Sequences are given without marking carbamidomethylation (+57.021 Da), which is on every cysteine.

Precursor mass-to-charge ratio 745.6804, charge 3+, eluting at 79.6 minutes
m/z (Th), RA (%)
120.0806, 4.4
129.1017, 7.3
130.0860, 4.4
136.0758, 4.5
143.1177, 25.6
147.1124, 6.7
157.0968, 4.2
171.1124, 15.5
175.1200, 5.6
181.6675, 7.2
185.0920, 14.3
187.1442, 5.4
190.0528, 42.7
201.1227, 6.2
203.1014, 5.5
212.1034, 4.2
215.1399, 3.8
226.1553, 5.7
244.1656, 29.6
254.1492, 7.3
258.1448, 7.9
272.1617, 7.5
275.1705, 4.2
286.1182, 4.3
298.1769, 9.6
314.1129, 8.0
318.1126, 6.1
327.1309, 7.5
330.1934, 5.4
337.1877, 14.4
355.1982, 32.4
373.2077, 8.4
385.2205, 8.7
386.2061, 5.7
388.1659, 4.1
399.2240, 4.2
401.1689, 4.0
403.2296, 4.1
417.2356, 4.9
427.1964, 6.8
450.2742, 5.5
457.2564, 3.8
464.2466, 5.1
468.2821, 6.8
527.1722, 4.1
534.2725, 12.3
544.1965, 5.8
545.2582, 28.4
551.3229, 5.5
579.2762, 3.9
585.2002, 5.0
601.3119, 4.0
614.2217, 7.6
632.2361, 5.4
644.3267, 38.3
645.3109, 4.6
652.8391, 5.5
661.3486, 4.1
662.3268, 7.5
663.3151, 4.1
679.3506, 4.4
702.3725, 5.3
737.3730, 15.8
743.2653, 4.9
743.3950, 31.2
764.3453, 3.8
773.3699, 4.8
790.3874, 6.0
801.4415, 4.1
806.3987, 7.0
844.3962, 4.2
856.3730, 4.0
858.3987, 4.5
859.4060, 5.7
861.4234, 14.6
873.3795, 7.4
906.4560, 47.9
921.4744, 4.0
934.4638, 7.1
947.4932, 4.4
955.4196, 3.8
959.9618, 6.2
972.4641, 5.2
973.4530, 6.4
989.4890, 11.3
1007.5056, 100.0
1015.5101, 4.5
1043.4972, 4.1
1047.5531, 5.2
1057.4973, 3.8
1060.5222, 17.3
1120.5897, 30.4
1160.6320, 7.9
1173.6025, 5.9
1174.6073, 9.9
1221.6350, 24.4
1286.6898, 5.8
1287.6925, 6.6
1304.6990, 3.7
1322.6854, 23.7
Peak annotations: 147.1124 -> y1, 275.1705 -> y2, 403.2296 -> y3, 534.2725 -> y4, 662.3268 -> y5, 790.3874 -> y6, 861.4234 -> y7, 989.4890 -> y8, 1060.5222 -> y9, 1173.6025 -> y10, 1286.6898 -> y11, 190.0528 -> b1, 318.1126 -> b2, 129.1017 -> y1-18, 130.0860 -> y1-17, 258.1448 -> y2-17, 385.2205 -> y3-18, 386.2061 -> y3-17, 645.3109 -> y5-17, 773.3699 -> y6-17, 844.3962 -> y7-17, 972.4641 -> y8-17, 1043.4972 -> y9-17, 1287.6925 -> y11 iso1
Candidates, best first: {"[Acetyl]-M[Oxidation]QPGGDM[Oxidation]SALLAQAQQMQQK": "near certain, 99%"}
PTMs: acetylation on the N-terminus, oxidation on M1 and oxidation on M7
Formula: C90H151N27O33S3
Theoretical neutral mass: 2234.0130 Da
Error: +2.9 ppm
Explained intensity: 21%
Cleavages seen: 13 of 19
Protein match: Nucleoid-associated protein Rv3716c (Rv3716c, P9WNR9)
Precursor neutral mass: 2234.019 Da
Residues the ladder does not order: P3-A9

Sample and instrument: Sampled organism(s): Mycobacterium tuberculosis H37Rv. The digestion used trypsin. Data were collected on Orbitrap Eclipse.